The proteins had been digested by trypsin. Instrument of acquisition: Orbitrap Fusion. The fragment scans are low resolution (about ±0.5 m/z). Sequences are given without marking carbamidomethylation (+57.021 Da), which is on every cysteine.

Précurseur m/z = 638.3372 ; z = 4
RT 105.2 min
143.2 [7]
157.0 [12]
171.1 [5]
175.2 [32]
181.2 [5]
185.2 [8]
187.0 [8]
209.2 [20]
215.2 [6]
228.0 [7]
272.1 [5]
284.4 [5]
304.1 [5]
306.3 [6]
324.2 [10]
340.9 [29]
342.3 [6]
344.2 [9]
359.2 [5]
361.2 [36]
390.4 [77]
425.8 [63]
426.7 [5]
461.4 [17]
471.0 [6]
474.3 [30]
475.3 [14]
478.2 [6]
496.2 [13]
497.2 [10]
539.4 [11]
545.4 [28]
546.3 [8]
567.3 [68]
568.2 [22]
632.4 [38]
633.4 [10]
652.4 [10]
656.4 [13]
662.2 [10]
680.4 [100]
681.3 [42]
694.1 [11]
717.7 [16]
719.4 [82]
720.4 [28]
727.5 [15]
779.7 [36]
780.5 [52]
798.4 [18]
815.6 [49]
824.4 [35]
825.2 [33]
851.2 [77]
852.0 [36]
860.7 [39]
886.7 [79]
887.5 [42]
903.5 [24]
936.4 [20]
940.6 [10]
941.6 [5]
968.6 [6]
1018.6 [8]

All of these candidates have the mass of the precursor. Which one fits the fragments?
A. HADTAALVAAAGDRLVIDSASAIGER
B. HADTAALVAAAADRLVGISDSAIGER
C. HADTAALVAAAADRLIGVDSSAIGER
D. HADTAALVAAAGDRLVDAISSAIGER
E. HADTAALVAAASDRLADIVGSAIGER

Option: D; peptide: HADTAALVAAAGDRLVDAISSAIGER. Looking at matched b and y ions, we get 28 for A, 24 for B, 26 for C, 31 for D and 25 for E.

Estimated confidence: near certain
Marked peaks: y1 = 175.2; y2 = 304.1; y3 = 361.2; y4 = 474.3; y5 = 545.4; y6 = 632.4; y7 = 719.4; y9 = 903.5; y10 = 1018.6; y13++ = 694.1; y15++ = 779.7; y16++ = 815.6; y17++ = 851.2; y18++ = 886.7; y19++ = 936.4; b2 = 209.2; b3 = 324.2; b5 = 496.2; b6 = 567.3; b6++ = 284.4; b7 = 680.4; b7++ = 340.9; b8++ = 390.4; b9++ = 425.8; b10++ = 461.4; b15++ = 717.7; b17++ = 824.4; y3-NH3 = 344.2; b5-H2O = 478.2; y20+++ or b7-H2O = 662.2; y5 M+1 = 546.3; b6 M+1 = 568.2; y6 M+1 = 633.4; b7 M+1 = 681.3; y7 M+1 = 720.4